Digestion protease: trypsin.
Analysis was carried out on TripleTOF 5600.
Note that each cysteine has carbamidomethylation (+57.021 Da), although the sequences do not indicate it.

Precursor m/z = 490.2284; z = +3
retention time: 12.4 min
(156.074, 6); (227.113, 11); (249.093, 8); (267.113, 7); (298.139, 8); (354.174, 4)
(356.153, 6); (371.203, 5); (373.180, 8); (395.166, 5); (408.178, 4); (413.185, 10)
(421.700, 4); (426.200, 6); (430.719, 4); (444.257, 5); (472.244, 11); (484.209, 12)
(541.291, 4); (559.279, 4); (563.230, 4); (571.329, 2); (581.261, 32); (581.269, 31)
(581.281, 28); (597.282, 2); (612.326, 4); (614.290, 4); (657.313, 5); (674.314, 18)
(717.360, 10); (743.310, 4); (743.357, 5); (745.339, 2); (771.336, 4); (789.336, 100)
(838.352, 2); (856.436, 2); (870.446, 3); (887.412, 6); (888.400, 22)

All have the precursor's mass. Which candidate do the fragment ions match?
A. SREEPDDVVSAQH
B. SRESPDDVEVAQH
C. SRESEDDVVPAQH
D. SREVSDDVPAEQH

The answer is D, SREVSDDVPAEQH.

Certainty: very strong, 99%
What each peak is:
156.074: y1
227.113: b2-17
267.113: y2-17
298.139: internal PAE
356.153: b3-17
373.180: b3
395.166: b7(2+)
413.185: y3
444.257: a4
472.244: b4
484.209: y4
559.279: b5
581.269: y5
657.313: b12(2+)
674.314: b6
771.336: b7-18
789.336: b7
888.400: b8